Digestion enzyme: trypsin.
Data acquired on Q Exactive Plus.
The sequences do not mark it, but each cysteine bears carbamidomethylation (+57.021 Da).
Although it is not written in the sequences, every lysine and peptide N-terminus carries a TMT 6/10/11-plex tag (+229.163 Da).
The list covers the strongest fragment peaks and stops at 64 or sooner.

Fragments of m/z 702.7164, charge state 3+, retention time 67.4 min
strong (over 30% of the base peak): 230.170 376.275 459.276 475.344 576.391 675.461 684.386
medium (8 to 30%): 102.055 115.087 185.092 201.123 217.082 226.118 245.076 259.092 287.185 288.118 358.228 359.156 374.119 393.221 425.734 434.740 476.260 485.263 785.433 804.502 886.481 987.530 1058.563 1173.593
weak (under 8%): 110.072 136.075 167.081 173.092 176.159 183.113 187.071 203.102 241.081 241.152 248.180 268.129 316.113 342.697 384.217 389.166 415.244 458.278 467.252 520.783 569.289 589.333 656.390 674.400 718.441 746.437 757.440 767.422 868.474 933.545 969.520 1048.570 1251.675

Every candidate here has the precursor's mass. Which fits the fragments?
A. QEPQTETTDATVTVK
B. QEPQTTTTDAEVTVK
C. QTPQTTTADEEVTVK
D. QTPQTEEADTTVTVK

Select C (QTPQTTTADEEVTVK).

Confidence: 99%
Marked peaks: 376.275: y(1), 475.344: y(2), 576.391: y(3), 675.461: y(4), 804.502: y(5), 933.545: y(6), 1048.570: y(7), 358.228: b(1), 459.276: b(2), 684.386: b(4), 785.433: b(5), 886.481: b(6), 987.530: b(7), 1058.563: b(8), 1173.593: b(9), 767.422: b(5)-H2O, 868.474: b(6)-H2O, 969.520: b(7)-H2O, 656.390: a(4), 757.440: a(5), 173.092: internal-TA, 183.113: internal-VT-H2O, 185.092: internal-TT-H2O, 187.071: internal-AD, 201.123: internal-VT, 203.102: internal-TT, 217.082: internal-DE-CO, 226.118: internal-PQ, 241.081: internal-EE-H2O, 245.076: internal-DE, 259.092: internal-EE, 288.118: internal-TAD, 316.113: internal-ADE, 374.119: internal-DEE, 389.166: internal-TTAD, 102.055: E immonium, 230.170: cleaved tag